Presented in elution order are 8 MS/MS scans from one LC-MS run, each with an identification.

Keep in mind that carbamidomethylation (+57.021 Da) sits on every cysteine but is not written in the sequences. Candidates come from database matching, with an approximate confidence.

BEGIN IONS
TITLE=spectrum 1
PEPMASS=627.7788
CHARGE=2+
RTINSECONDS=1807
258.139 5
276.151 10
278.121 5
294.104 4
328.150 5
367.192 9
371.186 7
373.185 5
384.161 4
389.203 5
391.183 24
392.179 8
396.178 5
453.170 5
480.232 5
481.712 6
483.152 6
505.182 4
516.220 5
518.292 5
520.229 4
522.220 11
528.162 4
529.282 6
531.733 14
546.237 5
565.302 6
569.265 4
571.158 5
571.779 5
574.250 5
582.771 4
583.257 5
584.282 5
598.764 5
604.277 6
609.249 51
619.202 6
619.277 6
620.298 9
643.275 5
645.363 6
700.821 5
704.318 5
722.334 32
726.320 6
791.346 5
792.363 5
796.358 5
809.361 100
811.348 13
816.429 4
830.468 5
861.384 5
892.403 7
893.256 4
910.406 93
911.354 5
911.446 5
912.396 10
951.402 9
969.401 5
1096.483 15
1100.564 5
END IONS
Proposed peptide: ASWTSLSMDEK
Chance of being right: 0.99
Peak assignments: 258.139 = y2-H2O, 276.151 = y2, 391.183 = y3, 396.178 = y7-H2O 2+, 505.182 = y4-NH3, 522.220 = y4, 583.257 = y10-H2O 2+, 609.249 = y5, 619.277 = parent-NH3 2+, 704.318 = y6-H2O, 722.334 = y6, 791.346 = y7-H2O, 809.361 = y7, 892.403 = y8-H2O, 910.406 = y8, 1096.483 = y9

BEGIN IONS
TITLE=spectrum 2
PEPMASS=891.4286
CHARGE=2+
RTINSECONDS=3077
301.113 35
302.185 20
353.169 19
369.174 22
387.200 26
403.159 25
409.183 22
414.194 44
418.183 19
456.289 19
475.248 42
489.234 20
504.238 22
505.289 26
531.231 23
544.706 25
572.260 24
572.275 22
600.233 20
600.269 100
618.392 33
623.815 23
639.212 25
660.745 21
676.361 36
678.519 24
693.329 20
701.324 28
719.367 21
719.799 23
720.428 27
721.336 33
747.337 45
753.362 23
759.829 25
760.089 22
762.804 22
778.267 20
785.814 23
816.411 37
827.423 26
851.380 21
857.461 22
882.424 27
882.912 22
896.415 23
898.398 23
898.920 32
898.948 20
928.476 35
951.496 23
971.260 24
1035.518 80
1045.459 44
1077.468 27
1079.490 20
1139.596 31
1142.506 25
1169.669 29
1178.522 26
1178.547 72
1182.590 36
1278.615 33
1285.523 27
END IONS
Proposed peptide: GENLWFSTQVDSVATK
Chance of being right: 0.90
Peak assignments: 301.113 = b3, 414.194 = b4, 505.289 = y5, 572.275 = a5, 600.269 = b5, 747.337 = b6, 882.424 = parent-H2O 2+, 882.912 = parent-NH3 2+, 1035.518 = y10, 1045.459 = b9-H2O, 1182.590 = y11

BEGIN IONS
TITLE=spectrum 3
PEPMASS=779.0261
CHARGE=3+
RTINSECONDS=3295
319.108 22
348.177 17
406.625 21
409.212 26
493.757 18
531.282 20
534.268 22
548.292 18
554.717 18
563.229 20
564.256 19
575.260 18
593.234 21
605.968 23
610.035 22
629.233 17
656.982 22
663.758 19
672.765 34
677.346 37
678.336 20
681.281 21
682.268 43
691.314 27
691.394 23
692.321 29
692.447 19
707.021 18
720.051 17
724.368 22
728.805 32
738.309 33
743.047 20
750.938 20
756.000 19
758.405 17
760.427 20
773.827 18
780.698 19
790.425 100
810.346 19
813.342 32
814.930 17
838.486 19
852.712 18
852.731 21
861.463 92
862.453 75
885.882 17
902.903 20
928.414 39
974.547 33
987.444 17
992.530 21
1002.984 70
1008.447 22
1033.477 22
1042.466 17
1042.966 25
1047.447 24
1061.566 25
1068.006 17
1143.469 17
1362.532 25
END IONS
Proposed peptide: DSQPQSHFTDMSLALENLSSK
Chance of being right: 0.90
Peak assignments: 531.282 = y5-NH3, 563.229 = b10-H2O 2+, 672.765 = b12-NH3 2+, 677.346 = y6, 681.281 = b12 2+, 728.805 = b13-H2O 2+, 790.425 = y7, 861.463 = y8, 885.882 = b16-NH3 2+, 974.547 = y9, 1002.984 = y18 2+, 1042.466 = b19-H2O 2+, 1042.966 = b19-NH3 2+, 1061.566 = y10, 1143.469 = b10

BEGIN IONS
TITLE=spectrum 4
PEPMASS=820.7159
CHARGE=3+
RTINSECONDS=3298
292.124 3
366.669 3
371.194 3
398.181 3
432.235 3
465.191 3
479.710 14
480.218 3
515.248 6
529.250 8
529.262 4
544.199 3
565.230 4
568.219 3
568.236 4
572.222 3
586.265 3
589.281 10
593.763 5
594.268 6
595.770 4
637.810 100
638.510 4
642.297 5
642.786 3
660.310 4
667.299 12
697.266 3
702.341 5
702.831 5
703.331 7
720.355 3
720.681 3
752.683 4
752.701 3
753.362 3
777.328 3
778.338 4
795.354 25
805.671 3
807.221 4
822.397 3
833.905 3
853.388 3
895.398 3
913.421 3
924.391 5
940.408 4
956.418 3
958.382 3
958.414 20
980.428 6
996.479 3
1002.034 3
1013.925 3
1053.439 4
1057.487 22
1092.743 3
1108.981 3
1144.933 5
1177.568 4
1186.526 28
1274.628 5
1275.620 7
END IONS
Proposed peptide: ESVHDVQYVEPPFDDSIADIGK
Chance of being right: 0.90
Peak assignments: 398.181 = b7 2+, 432.235 = y4, 479.710 = b8 2+, 480.218 = int HDVQ, 529.250 = b9 2+, 568.236 = b5, 589.281 = y11 2+, 593.763 = b10 2+, 594.268 = b10 2+ iso1, 637.810 = y12 2+, 642.297 = b11 2+, 667.299 = b6, 702.341 = y13 2+, 778.338 = b7-NH3, 795.354 = b7, 940.408 = b8-H2O, 958.414 = b8, 1057.487 = b9, 1177.568 = y11, 1186.526 = b10, 1274.628 = y12

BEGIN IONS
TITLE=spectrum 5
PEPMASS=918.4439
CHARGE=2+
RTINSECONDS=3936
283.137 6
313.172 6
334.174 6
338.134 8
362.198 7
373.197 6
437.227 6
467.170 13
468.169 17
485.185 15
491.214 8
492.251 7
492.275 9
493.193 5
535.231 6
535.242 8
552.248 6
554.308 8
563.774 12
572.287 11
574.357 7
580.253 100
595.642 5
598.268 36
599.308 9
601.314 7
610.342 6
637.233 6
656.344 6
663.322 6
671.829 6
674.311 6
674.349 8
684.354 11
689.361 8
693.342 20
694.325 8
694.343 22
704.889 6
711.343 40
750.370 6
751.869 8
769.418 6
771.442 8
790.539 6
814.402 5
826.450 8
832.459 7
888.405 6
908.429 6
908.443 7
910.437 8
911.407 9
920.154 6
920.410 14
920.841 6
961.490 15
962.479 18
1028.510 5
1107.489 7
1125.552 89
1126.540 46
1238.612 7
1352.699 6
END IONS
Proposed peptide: EPEELLPDSGAVFTFGK
Chance of being right: 0.90
Peak assignments: 334.174 = y3-NH3, 338.134 = b3-H2O, 467.170 = b4-H2O, 485.185 = b4, 580.253 = b5-H2O, 598.268 = b5, 599.308 = y5, 693.342 = b6-H2O, 711.343 = b6, 769.418 = y7, 826.450 = y8, 1028.510 = y10, 1125.552 = y11, 1238.612 = y12

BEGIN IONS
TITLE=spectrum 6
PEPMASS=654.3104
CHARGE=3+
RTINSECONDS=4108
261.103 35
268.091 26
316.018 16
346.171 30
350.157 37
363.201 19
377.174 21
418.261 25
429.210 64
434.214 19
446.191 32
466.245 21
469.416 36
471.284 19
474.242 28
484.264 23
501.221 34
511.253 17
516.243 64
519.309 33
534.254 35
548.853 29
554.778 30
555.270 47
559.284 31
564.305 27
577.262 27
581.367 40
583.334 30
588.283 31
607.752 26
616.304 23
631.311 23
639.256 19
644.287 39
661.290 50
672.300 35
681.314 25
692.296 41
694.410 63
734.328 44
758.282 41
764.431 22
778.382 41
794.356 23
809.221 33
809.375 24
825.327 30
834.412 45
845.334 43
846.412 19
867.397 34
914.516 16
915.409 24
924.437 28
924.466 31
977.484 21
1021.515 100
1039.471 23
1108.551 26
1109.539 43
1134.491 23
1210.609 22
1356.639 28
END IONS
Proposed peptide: GAMFPTFTSPDDLYTGIK
Chance of being right: 0.90
Peak assignments: 418.261 = y4, 554.778 = y10 2+, 564.305 = y5-NH3, 694.410 = y6, 734.328 = b7-H2O, 924.466 = y8, 1021.515 = y9, 1108.551 = y10, 1134.491 = b11-H2O

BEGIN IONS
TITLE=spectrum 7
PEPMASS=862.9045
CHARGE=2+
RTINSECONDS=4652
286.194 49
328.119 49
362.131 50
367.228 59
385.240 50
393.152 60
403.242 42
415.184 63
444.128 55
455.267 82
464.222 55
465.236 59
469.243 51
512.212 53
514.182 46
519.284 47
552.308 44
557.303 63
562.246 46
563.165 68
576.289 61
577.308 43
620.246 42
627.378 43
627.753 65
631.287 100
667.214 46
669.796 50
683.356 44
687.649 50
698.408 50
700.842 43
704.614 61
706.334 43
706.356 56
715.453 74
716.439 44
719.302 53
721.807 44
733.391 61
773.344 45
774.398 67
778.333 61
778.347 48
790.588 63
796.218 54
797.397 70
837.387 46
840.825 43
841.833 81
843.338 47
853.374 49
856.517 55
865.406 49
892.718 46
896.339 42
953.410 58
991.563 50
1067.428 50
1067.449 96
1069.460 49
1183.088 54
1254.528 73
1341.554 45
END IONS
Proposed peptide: GLITSWDDMEIMWK
Chance of being right: 0.90
Peak assignments: 367.228 = b4-H2O, 385.240 = b4, 464.222 = y3, 577.308 = y4, 706.356 = y5, 837.387 = y6, 1067.449 = y8

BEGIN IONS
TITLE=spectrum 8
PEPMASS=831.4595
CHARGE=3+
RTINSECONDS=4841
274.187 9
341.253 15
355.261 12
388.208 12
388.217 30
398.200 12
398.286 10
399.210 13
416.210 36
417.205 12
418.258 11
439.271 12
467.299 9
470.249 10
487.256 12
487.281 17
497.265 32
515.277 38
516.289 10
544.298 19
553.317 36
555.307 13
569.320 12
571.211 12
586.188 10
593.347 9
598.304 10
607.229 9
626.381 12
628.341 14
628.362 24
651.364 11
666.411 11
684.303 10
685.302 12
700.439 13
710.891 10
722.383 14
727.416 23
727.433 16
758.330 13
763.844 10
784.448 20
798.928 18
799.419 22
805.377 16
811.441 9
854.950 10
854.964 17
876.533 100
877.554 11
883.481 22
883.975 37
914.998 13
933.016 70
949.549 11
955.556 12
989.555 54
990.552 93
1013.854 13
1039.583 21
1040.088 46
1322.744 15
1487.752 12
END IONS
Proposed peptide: SGGTLVLVGLGSEMTTIPLLHAAVR
Chance of being right: 0.90
Peak assignments: 274.187 = y2, 388.217 = a5, 398.200 = b5-H2O, 416.210 = b5, 487.281 = a6, 497.265 = b6-H2O, 515.277 = b6, 553.317 = y5, 628.362 = b7, 666.411 = y6, 727.433 = b8, 784.448 = b9, 854.964 = y16 2+, 876.533 = y8, 883.481 = y17 2+, 933.016 = y18 2+, 989.555 = y19 2+, 1322.744 = y12

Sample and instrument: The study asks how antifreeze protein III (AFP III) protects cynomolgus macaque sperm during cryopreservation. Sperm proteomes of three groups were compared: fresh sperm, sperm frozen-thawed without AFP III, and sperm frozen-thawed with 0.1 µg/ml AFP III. Sample conditions: organism: Macaca fascicularis; material: sperm. Cleavage enzyme: trypsin. Mass spectrometer: timsTOF Pro.